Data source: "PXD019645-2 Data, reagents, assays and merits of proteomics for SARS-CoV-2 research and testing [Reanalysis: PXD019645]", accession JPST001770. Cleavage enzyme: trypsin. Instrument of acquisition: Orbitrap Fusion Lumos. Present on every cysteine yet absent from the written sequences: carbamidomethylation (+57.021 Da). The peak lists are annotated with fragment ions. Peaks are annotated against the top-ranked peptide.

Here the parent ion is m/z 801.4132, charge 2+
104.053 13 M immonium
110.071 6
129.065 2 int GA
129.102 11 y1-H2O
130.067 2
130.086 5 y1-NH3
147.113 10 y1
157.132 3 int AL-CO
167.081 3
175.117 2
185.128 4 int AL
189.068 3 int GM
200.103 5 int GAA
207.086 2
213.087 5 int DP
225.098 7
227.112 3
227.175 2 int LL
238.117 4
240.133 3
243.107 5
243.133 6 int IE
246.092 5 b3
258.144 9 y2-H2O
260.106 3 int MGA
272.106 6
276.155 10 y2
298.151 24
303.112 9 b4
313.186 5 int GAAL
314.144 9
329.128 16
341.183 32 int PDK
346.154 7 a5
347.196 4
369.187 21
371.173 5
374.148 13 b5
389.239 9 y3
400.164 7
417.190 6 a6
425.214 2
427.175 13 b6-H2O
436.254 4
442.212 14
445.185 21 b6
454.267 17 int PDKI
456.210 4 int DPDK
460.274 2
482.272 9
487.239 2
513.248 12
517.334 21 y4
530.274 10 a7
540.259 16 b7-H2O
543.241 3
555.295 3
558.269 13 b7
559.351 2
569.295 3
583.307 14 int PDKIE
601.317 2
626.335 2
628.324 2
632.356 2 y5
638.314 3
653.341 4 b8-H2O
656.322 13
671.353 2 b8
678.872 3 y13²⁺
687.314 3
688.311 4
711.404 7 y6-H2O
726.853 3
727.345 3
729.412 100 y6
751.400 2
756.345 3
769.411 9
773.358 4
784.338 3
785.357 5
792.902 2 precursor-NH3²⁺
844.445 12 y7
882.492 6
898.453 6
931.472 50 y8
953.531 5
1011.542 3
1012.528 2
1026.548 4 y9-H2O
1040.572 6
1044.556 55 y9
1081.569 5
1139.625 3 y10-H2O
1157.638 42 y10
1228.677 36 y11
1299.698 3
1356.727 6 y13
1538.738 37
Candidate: GGMGAALLSDPDKIEK
Chance of being right: 0.99
Alternative assignments: -
PTMs: none | Formula: C68H116N18O24S | Mass error: -0.8 ppm | Bonds covered: 13 of 15